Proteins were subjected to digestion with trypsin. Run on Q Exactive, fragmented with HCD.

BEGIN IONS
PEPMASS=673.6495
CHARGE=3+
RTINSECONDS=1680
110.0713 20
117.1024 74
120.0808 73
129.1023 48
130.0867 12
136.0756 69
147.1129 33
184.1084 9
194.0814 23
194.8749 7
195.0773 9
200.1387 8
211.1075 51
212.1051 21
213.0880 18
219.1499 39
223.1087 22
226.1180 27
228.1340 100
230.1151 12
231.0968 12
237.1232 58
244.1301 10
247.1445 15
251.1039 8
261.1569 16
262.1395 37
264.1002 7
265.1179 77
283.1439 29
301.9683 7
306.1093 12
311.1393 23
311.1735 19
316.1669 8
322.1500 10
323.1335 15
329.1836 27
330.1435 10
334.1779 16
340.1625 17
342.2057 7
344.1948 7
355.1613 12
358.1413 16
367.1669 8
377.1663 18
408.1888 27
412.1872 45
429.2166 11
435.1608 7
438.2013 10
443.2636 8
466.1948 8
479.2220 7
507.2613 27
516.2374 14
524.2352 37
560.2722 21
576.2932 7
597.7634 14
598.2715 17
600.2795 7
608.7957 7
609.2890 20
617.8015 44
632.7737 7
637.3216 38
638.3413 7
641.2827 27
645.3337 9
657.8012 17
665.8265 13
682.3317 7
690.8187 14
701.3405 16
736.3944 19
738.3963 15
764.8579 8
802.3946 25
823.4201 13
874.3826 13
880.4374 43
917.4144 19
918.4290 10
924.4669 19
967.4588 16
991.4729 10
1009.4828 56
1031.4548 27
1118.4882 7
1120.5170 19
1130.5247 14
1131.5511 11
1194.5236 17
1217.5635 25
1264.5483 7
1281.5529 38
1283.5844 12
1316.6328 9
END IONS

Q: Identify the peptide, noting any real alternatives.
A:
- VQTYFVSYNDTGHVM[+15.9949]NK 99%

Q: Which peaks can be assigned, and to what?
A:
ion	m/z
immonium H	110.07
immonium F	120.08
y1-H2O	129.10
y1-NH3	130.09
immonium Y	136.08
y1	147.11
a2	200.14
b2-NH3	211.11
b2	228.13
y2-NH3	244.13
y2	261.16
b3-H2O	311.17
int(FVS-H2O)	316.17
b3	329.18
int(FVS)	334.18
y3-CH4SO	344.19
y3	408.19
int(TYF)	412.19
y4-CH4SO	443.26
y4	507.26
y9^2	516.24
y10^2	597.76
y11-NH3^2	632.77
y11^2	641.28
y12^2	690.82
y6	701.34
b6	738.40
y7	802.39
y8	917.41
y9-CH4SO	967.46
y9	1031.45
y10-CH4SO	1130.52
y10	1194.52
b10	1217.56
y11-NH3	1264.55
y11	1281.55
y12-CH4SO	1316.63

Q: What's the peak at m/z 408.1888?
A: You are looking at y3 at m/z 408.1888, which corresponds to the last 3 residues (MNK), charge 1+.

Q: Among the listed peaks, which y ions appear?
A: y1, y2, y3, y4, y6, y7, y8, y9, y10, y11 and y12.